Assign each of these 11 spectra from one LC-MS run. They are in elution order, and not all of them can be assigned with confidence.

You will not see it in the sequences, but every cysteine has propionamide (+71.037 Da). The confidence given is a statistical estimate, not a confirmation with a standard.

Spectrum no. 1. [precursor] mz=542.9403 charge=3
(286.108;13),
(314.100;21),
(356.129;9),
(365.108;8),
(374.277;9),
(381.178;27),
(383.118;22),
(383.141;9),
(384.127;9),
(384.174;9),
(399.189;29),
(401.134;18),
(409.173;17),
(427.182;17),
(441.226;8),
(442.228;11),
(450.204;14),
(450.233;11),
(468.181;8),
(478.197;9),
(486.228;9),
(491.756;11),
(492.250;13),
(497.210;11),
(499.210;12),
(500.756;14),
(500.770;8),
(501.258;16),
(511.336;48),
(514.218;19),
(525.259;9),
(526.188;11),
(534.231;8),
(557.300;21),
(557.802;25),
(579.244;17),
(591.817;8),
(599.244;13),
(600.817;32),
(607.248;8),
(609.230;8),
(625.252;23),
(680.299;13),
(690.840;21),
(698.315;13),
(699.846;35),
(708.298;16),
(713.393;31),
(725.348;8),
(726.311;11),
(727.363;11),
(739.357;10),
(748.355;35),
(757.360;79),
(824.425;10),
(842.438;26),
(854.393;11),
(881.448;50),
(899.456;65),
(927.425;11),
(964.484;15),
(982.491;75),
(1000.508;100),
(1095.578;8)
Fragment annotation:
- y3 +VKK, 374.277
- y4 +H, 511.336
- y6 +SD, 713.393
- y7 +E, 842.438
- y8 +G, 899.456
- y8²⁺, 450.233
- y9 +T, 1000.508
- y9²⁺, 500.756
- y10²⁺ +L, 557.300
- y11²⁺ +S, 600.817
- y13²⁺ +ES[Dehydrated], 699.846
- y14²⁺ +D, 757.360
- b4, 427.182
- b5 +S, 514.218
- y7-H2O, 824.425
- y8-H2O, 881.448
- y8-H2O²⁺, 441.226
- y9-H2O, 982.491
- y9-H2O²⁺, 491.756
- y10-H2O, 1095.578
- y13-H2O²⁺, 690.840
- y14-H2O²⁺, 748.355
- b4-H2O, 409.173
- a4, 399.189
- int DES[Dehydrated], 314.100
- int DES[Dehydrated]S, 401.134
- y9²⁺ 13C, 501.258
- y10²⁺ 13C, 557.802
Matches:
  IDES[Dehydrated]SLTGESDHVKK [0.50]
  IDE[Dehydrated]SSLTGESDHVKK [0.35]
  anything else [0.15]

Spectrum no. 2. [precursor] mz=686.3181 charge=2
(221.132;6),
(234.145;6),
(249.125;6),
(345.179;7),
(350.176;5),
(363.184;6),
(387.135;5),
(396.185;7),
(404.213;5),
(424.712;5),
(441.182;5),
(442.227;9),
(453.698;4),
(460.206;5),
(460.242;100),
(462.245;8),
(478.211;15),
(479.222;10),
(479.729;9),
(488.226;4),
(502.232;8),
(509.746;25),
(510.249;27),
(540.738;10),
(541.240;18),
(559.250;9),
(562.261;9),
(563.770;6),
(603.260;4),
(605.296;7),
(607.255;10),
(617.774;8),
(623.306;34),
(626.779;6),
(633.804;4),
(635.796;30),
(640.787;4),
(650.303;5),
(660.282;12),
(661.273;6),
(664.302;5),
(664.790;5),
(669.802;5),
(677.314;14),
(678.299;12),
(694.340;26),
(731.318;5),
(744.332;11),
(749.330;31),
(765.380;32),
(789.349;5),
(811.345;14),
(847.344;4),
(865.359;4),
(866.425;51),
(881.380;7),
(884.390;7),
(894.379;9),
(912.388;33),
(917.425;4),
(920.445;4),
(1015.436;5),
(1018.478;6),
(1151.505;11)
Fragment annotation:
- y2 +SK, 234.145
- y3 +E, 363.184
- y4 +P, 460.242
- y5 +Y, 623.306
- y6 +A, 694.340
- y7 +A, 765.380
- y8 +T, 866.425
- y10²⁺ +T[Dehydrated]C, 562.261
- y11²⁺ +F, 635.796
- b2 +TF, 249.125
- b5 +T[Dehydrated]CT, 607.255
- b6 +A, 678.299
- b7 +A, 749.330
- b8 +Y, 912.388
- y3-H2O, 345.179
- y4-H2O, 442.227
- y5-H2O, 605.296
- y8-H2O²⁺, 424.712
- y11-H2O²⁺, 626.779
- b6-H2O, 660.282
- b7-H2O, 731.318
- b8-H2O, 894.379
- a2, 221.132
- parent-H2O²⁺, 677.314
Matches:
  TFT[Dehydrated]CTAAYPESK [0.80]
  TFTCT[Dehydrated]AAYPESK [0.05]
Protein match: Immunoglobulin heavy constant alpha 1 (IGHA1, P01876); Taxon: Homo sapiens

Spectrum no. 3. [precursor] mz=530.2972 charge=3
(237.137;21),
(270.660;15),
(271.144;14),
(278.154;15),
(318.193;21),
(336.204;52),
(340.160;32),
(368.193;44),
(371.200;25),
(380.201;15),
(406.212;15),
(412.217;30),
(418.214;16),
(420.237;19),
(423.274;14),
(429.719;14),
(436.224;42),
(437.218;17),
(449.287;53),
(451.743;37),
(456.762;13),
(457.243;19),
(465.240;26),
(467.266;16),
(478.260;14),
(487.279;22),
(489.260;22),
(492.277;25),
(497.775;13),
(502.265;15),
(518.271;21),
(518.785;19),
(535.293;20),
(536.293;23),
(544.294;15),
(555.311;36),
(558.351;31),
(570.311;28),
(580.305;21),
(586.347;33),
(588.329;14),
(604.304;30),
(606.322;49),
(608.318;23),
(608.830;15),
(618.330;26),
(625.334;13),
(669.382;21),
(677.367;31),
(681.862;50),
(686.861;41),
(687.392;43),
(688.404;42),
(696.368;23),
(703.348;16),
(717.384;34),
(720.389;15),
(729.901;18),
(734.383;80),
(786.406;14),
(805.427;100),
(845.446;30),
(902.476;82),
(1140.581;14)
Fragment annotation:
- y2 +MK, 278.154
- y4 +SA, 436.224
- y5 +V, 535.293
- y6 +A, 606.322
- y7 +A, 677.367
- y8 +G, 734.383
- y9 +A, 805.427
- y10 +P, 902.476
- y10²⁺, 451.743
- y11²⁺ +T, 502.265
- y12 +H, 1140.581
- b3 +VVH, 336.204
- b4 +I, 449.287
- b5 +H, 586.347
- b6 +T, 687.392
- b9²⁺ +PAG, 456.762
- b10²⁺ +A, 492.277
- y4-H2O, 418.214
- y5-NH3, 518.271
- y13-H2O²⁺, 618.330
- y14-H2O²⁺, 686.861
- b3-H2O, 318.193
- b6-H2O, 669.382
- b11-H2O²⁺, 518.785
- a5, 558.351
- int VH, 237.137
- int PAGAA, 368.193
- int VHIH, 487.279
- int HIHT, 489.260
Matches:
  VVHIHTPAGAAVSAMK [0.99]
Modified residues: none; Backbone bonds with an ion: 11 of 15; Protein match: Alpha-adducin (ADD1, P35611); Taxon: Homo sapiens; Order not fixed by the main ion series: V1-H3, S13-A14, M15-K16

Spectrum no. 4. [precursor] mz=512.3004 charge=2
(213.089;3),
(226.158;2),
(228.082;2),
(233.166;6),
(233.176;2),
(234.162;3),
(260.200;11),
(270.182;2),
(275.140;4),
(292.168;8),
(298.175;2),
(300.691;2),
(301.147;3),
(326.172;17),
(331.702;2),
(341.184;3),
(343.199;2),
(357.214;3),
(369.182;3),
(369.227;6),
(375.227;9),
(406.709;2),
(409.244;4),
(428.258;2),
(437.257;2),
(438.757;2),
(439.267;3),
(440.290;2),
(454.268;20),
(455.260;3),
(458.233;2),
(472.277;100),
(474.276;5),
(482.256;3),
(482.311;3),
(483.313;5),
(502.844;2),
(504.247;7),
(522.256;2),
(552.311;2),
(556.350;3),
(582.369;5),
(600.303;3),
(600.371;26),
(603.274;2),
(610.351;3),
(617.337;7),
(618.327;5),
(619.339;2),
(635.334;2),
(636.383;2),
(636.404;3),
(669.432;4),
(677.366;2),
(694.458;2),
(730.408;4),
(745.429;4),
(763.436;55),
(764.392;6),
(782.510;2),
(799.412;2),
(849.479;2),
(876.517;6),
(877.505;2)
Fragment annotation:
- y2 +LK, 260.200
- y3 +D, 375.227
- y4 +P, 472.277
- y5 +K, 600.371
- y5²⁺, 300.691
- y6 +Y, 763.436
- y7 +I, 876.517
- y7²⁺, 438.757
- b4, 552.311
- b6 +PD, 764.392
- y3-H2O, 357.214
- y4-H2O, 454.268
- y5-H2O, 582.369
- y6-H2O, 745.429
- a2, 233.166
- int PD, 213.089
- int PDL, 326.172
- int KPD, 341.184
- int YKPD, 504.247
Matches:
  FIYKPDLK [0.99]
Modified residues: none; Backbone bonds with an ion: 6 of 7; Protein match: Fibrillin-1 (FBN1, P35555); Taxon: Homo sapiens; Order not fixed by the main ion series: L7-K8

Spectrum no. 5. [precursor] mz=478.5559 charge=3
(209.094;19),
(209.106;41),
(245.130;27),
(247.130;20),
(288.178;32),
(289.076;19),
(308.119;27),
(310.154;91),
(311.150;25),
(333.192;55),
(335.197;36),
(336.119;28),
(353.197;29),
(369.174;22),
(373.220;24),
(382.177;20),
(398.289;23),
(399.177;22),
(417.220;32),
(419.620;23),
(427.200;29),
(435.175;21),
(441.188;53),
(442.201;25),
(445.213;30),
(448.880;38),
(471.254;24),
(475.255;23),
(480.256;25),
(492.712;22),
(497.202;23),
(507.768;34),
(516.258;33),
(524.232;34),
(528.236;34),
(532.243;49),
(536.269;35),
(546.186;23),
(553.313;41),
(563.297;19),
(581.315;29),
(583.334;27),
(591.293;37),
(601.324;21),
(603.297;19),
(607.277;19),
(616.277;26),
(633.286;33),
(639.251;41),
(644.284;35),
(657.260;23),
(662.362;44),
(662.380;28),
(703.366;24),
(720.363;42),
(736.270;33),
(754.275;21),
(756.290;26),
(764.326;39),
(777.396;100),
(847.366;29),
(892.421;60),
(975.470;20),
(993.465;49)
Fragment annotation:
- y2 +WK, 333.192
- y3 +F, 480.256
- y4 +T[Dehydrated], 563.297
- y5 +V, 662.362
- y6 +D, 777.396
- y7 +D, 892.421
- y8 +T, 993.465
- b2 +AH, 209.106
- b3 +T, 310.154
- b4 +M, 441.188
- b6 +TD, 657.260
- b11²⁺, 644.284
- y8-H2O, 975.470
- b5-H2O, 524.232
- b6-H2O, 639.251
- b7-H2O, 754.275
- int VT[Dehydrated]FW, 516.258
Matches:
  AHTMTDDVT[Dehydrated]FWK [0.50]
  AHTMTDD[Dehydrated]VTFWK [0.35]
  anything else [0.15]
Protein match: Clathrin heavy chain 1 (CLTC, Q00610); Taxon: Homo sapiens

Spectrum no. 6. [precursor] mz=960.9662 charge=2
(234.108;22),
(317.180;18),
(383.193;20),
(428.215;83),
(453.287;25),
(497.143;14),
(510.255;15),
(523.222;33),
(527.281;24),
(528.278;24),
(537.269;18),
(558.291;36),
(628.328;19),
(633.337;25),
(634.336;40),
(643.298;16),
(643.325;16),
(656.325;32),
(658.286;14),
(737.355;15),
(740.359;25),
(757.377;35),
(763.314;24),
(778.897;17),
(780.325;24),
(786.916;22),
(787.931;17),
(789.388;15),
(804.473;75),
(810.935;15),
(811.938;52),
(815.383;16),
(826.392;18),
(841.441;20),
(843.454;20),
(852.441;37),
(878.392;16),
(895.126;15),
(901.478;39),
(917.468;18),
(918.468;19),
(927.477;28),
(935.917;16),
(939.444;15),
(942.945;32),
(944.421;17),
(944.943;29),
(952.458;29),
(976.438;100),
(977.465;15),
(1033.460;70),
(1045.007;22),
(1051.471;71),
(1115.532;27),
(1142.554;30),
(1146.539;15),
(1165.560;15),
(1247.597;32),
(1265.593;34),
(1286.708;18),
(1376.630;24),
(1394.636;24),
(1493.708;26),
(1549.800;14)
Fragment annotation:
- y4, 523.222
- y6 +TI, 737.355
- y10, 1051.471
- y12 +TL, 1265.593
- y13 +E, 1394.636
- y14 +V, 1493.708
- b4, 428.215
- b5 +V, 527.281
- b6 +E, 656.325
- b7 +T, 757.377
- b9 +LG, 927.477
- y9-H2O, 976.438
- y10-H2O, 1033.460
- y11-H2O, 1146.539
- y12-H2O, 1247.597
- y13-H2O, 1376.630
- b5-NH3, 510.255
- b7-NH3, 740.359
- b8-H2O, 852.441
- a6, 628.328
- parent-NH3²⁺, 952.458
Matches:
  NLEAVETLGST[Dehydrated]STICSDK [0.15]
  NLEAVETLGSTS[Dehydrated]TICSDK [0.10]
  NLEAVETLGS[Dehydrated]TSTICSDK [0.10]
  anything else [0.65]

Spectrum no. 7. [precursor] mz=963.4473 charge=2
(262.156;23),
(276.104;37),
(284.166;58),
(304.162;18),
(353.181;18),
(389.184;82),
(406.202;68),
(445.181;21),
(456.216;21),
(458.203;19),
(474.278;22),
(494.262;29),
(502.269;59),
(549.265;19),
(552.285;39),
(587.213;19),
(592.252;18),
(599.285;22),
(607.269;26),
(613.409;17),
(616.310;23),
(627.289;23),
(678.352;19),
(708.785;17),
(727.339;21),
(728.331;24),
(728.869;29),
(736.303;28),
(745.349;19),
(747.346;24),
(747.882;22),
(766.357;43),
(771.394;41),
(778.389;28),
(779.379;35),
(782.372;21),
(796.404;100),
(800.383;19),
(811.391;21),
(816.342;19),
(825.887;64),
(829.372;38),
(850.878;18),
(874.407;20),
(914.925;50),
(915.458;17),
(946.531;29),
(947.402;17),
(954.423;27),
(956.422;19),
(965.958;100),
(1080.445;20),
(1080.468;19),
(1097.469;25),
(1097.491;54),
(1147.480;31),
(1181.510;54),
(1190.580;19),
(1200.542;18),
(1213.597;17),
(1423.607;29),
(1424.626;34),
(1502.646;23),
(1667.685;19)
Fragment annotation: -
Matches: unknown

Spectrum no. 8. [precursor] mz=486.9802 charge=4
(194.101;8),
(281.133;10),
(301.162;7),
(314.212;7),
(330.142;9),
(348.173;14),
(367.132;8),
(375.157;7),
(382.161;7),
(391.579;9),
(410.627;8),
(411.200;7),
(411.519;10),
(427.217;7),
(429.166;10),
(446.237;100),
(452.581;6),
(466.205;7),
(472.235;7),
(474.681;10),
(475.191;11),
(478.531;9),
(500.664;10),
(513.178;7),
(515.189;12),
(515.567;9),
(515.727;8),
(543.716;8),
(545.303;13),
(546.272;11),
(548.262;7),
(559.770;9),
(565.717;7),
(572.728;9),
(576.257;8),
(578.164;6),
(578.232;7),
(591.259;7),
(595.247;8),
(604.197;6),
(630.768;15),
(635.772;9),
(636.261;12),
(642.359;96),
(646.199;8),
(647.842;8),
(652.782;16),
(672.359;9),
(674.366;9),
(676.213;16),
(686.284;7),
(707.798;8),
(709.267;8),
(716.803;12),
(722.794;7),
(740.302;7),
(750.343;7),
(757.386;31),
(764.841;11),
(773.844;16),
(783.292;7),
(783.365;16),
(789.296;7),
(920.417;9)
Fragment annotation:
- y4, 446.237
- y5 +V, 545.303
- y6 +P, 642.359
- y7 +D, 757.386
- y14³⁺, 515.567
- b3 +LVT, 314.212
- b14²⁺, 750.343
- y3-NH3, 330.142
- int VNHD, 466.205
Matches:
  LVTSIGDVVNHDPVVGDR with an iron(III) ion in place of three protons (+52.911 Da) (unlocalised) [0.40]
  anything else [0.60]

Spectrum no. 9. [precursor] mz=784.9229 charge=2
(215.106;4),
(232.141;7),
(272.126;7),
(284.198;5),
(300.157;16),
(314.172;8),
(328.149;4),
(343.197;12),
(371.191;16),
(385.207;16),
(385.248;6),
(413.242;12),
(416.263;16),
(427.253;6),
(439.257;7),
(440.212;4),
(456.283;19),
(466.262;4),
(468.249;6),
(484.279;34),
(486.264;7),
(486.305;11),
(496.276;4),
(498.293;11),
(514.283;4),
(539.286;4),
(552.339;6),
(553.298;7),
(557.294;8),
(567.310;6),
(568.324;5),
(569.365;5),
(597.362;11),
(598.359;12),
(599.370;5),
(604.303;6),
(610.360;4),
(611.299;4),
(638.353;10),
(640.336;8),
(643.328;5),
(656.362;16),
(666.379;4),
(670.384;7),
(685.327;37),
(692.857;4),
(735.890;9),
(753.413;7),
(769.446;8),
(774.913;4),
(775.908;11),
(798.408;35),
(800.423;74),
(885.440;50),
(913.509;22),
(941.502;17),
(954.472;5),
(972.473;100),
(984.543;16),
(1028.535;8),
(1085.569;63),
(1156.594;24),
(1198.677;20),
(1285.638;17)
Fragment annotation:
- y2 +GR, 232.141
- y4 +LA, 416.263
- y7 +D[Dehydrated]GD, 685.327
- y8 +L, 798.408
- y9 +S, 885.440
- y10 +S, 972.473
- y11 +L, 1085.569
- y12 +A, 1156.594
- y13 +E, 1285.638
- y13²⁺, 643.328
- y14²⁺ +V, 692.857
- b3 +LAV, 284.198
- b4 +E, 413.242
- b5 +A, 484.279
- b6 +L, 597.362
- y10-H2O, 954.472
- b5-H2O, 466.262
- b7-H2O, 666.379
- b8-H2O, 753.413
- a4, 385.248
- a5, 456.283
- a6, 569.365
- parent-H2O²⁺, 775.908
- int AVE, 300.157
- int EAL, 314.172
- int AVEA, 371.191
Matches:
  LAVEALSSLD[Dehydrated]GDLAGR [0.45]
  LAVEALSSLDGD[Dehydrated]LAGR [0.45]
Protein match: Creatine kinase B-type (CKB, P12277); Taxon: Homo sapiens

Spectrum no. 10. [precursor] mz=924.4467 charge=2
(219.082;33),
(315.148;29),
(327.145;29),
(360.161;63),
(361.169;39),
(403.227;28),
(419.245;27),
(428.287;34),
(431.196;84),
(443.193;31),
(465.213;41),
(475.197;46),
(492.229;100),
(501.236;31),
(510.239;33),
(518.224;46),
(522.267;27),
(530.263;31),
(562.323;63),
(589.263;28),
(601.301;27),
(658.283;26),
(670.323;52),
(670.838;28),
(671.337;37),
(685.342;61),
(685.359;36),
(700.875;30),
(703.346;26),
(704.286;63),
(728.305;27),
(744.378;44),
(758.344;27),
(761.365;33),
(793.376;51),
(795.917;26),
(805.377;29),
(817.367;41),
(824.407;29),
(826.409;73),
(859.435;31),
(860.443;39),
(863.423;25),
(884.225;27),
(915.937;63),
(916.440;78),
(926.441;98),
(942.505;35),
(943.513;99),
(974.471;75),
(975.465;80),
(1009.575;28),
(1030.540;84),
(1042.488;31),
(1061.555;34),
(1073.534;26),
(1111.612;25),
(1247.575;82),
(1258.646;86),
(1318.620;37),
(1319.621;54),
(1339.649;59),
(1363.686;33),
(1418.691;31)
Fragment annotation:
- y6, 859.435
- y7 +N[Deamidated], 974.471
- y8 +V, 1073.534
- y9 +C, 1247.575
- y10 +A, 1318.620
- b3 +DML, 360.161
- b4 +A, 431.196
- b5 +V, 530.263
- b6 +A, 601.301
- a2, 219.082
- parent-NH3²⁺, 915.937
- parent-NH3²⁺ 13C, 916.440
- y10 13C, 1319.621
Matches:
  DMLAVACVN[Deamidated]QWEQLR [0.95]
Modified residues: deamidation on N9; Backbone bonds with an ion: 7 of 14; Protein match: E3 ubiquitin-protein ligase TRIM47 (TRIM47, Q96LD4); Taxon: Homo sapiens; Order not fixed by the main ion series: D1-L3, Q10-R15

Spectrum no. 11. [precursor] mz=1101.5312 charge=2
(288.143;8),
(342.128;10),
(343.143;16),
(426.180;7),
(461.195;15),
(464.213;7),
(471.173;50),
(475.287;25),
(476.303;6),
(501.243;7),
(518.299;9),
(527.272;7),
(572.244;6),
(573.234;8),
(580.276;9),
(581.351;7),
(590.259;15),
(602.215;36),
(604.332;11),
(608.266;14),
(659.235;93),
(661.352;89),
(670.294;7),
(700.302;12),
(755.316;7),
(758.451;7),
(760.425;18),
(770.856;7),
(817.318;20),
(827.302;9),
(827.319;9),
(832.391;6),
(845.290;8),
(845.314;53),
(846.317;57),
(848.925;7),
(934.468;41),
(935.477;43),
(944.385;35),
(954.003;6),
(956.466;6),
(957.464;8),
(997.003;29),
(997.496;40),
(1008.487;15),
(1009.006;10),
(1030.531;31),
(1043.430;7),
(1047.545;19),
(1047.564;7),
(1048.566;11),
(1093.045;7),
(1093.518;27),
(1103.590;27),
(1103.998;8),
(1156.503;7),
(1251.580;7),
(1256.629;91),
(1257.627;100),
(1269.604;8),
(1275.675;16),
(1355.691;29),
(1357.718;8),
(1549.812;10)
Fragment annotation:
- y5, 475.287
- y6 +E, 604.332
- y7 +G, 661.352
- y8 +V, 760.425
- y9 +C, 934.468
- y10 +L, 1047.545
- y12 +N[Deamidated]I, 1275.675
- y18²⁺, 1008.487
- y10-NH3, 1030.531
- y17-NH3²⁺, 956.466
- b11-NH3, 1251.580
- y9 13C, 935.477
Matches:
  SVSQGFCFN[Deamidated]ILCVGETGLGK [0.85]
  anything else [0.15]
Modified residues: deamidation on N9; Backbone bonds with an ion: 8 of 19; Protein match: Septin-6 (SEPTIN6, Q14141); Taxon: Homo sapiens; Order not fixed by the main ion series: S1-V2, S3-F8, N9-I10, T16-K20

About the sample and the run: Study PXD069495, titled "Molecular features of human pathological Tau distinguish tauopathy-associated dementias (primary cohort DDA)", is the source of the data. Organism: Homo sapiens. The peptides come from proteins digested with trypsin. Spectrometer: timsTOF Pro.